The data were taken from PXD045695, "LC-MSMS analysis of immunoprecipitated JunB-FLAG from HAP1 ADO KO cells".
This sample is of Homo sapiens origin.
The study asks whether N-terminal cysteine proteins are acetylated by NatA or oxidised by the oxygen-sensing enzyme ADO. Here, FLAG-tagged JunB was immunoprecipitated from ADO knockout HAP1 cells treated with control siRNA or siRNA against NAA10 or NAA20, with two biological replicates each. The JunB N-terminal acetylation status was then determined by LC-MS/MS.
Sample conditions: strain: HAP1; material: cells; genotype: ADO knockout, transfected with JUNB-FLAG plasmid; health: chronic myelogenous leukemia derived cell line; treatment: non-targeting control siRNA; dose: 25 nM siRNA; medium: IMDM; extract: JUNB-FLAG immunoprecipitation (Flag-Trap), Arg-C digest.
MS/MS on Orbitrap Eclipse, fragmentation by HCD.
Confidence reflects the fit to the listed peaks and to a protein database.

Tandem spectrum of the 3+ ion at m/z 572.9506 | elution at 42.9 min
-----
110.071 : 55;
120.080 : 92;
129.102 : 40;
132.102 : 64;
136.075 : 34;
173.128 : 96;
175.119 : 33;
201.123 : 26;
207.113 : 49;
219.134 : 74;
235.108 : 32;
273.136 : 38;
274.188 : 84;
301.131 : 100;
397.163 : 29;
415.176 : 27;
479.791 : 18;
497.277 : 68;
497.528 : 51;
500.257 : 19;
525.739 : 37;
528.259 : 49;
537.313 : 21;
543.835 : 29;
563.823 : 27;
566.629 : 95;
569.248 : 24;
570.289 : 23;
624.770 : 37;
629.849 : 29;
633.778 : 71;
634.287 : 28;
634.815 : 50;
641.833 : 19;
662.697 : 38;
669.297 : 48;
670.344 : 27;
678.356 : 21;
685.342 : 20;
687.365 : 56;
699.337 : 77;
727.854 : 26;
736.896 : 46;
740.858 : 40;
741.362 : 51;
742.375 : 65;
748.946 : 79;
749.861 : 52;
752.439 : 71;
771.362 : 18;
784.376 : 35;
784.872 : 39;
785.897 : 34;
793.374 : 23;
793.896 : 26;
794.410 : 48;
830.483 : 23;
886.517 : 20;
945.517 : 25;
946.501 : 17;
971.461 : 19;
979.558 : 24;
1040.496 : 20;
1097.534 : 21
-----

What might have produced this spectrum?
HYNIPVRVC[+57.0215]EETSL
Estimated confidence: 99%
Competing matches: none

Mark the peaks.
[(132.102, "y1"), (219.134, "y2"), (301.131, "b2"), (415.176, "b3"), (528.259, "b4"), (979.558, "b8"), (570.289, "b9^2"), (634.815, "b10^2"), (699.337, "b11^2"), (749.861, "b12^2"), (793.374, "b13^2"), (201.123, "y2-H2O"), (397.163, "b3-H2O"), (740.858, "b12-H2O^2"), (784.376, "b13-H2O^2"), (784.872, "b13-NH3^2"), (273.136, "a2"), (110.071, "imm(H)"), (136.075, "imm(Y)"), (741.362, "b12-H2O^2 isotope")]

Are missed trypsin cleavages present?
1, namely after R7.

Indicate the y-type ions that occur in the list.
y1 and y2.